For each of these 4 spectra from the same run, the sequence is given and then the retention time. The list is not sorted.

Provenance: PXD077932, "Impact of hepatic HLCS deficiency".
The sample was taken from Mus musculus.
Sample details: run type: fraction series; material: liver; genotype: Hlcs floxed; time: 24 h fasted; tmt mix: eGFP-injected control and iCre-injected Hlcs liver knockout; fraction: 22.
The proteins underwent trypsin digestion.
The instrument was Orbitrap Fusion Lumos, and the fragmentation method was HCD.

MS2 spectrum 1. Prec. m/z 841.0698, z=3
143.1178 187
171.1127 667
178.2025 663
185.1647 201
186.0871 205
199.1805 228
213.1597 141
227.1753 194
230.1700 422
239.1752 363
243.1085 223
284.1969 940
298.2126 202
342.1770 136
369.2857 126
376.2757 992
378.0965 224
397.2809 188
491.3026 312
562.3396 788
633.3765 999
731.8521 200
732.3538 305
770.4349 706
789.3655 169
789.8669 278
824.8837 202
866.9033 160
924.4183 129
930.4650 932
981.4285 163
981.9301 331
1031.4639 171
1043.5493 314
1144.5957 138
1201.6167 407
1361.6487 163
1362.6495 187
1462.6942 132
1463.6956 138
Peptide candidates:
#1 VAILVDDM(ox)ADTC(cam)GTIC(cam)HAADK(tmt) [very high]
Peak labels: 143.1178 -> a2, 171.1127 -> b2, 185.1647 -> int(LV-CO), 199.1805 -> int(IL-CO), 213.1597 -> int(LV), 227.1753 -> int(IL), 230.1700 -> tag ion, 284.1969 -> b3, 298.2126 -> int(AIL), 369.2857 -> a4, 376.2757 -> y1, 378.0965 -> int(DDM(ox)), 397.2809 -> b4, 491.3026 -> y2, 562.3396 -> y3, 633.3765 -> y4, 731.8521 -> y11++, 732.3538 -> y11++ M+1, 770.4349 -> y5, 789.3655 -> y12++, 789.8669 -> y12++ M+1, 824.8837 -> y13++, 930.4650 -> y6, 1043.5493 -> y7, 1144.5957 -> y8, 1201.6167 -> y9, 1361.6487 -> y10, 1362.6495 -> y10 M+1, 1462.6942 -> y11, 1463.6956 -> y11 M+1
RT: 53.7 min

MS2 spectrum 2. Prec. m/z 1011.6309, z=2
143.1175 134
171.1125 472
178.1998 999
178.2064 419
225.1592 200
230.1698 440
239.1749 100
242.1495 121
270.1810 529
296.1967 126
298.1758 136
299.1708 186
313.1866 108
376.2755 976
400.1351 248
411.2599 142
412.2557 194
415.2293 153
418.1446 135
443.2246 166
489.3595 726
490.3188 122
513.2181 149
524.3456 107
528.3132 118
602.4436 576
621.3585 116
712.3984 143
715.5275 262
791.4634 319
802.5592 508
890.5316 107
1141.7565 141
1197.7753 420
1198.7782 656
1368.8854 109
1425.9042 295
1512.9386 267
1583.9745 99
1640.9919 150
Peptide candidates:
#1 VAVLGASGGIGQPLSLLLK(tmt) [very high]
Peak labels: 143.1175 -> a2, 171.1125 -> b2, 230.1698 -> tag ion, 242.1495 -> int(LGA), 270.1810 -> b3, 298.1758 -> int(PLS), 299.1708 -> int(IGQ), 376.2755 -> y1, 411.2599 -> int(PLSL), 489.3595 -> y2, 524.3456 -> int(PLSLL), 602.4436 -> y3, 712.3984 -> b9, 715.5275 -> y4, 802.5592 -> y5, 1197.7753 -> y9
RT: 75.4 min

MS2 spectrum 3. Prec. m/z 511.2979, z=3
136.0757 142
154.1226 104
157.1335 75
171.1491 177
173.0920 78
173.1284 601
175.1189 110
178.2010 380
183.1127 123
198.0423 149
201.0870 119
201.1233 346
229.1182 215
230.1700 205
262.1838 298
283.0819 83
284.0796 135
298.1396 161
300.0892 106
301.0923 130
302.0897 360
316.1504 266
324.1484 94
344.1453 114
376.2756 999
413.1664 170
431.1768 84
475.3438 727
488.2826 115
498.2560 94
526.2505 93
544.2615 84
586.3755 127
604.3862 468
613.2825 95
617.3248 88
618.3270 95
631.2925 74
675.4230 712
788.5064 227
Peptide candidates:
#1 SLDLDSIIAEVK(tmt) [very high]
Peak labels: 173.0920 -> int(AE-CO), 173.1284 -> a2, 183.1127 -> b2-H2O, 201.0870 -> int(AE), 201.1233 -> b2, 229.1182 -> int(LD), 230.1700 -> tag ion, 298.1396 -> b3-H2O, 316.1504 -> b3, 344.1453 -> int(DLD), 376.2756 -> y1, 431.1768 -> int(DLDS), 475.3438 -> y2, 526.2505 -> b5-H2O, 544.2615 -> b5, 586.3755 -> y3-H2O, 604.3862 -> y3, 613.2825 -> b6-H2O, 631.2925 -> b6, 675.4230 -> y4, 788.5064 -> y5
RT: 73.8 min

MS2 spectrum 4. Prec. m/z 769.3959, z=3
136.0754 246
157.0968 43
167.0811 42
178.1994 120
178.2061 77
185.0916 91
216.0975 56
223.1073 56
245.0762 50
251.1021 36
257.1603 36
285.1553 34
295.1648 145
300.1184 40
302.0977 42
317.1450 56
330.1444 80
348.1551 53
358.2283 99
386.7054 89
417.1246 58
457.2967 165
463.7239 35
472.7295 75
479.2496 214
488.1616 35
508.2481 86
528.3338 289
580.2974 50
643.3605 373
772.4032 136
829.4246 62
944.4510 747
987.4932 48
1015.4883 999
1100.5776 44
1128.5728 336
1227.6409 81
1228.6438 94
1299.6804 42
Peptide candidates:
#1 (tmt)-QVADEGDALVAGGVSQTPSYL [very high]
Peak labels: 136.0754 -> immonium Y, 157.0968 -> int(GV), 167.0811 -> int(PS-H2O), 185.0916 -> int(PS), 216.0975 -> int(SQ), 223.1073 -> int(SY-CO), 245.0762 -> int(DE), 251.1021 -> int(SY), 285.1553 -> int(VAGG), 295.1648 -> y2, 302.0977 -> int(DEG), 317.1450 -> int(SQT), 330.1444 -> int(PSY-H2O), 348.1551 -> int(PSY), 358.2283 -> b1, 417.1246 -> int(DEGD), 457.2967 -> b2, 479.2496 -> y4, 528.3338 -> b3, 580.2974 -> y5, 643.3605 -> b4, 772.4032 -> b5, 829.4246 -> b6, 944.4510 -> b7, 987.4932 -> a8, 1015.4883 -> b8, 1100.5776 -> a9, 1128.5728 -> b9, 1227.6409 -> b10, 1228.6438 -> b10 M+1
RT: 66.3 min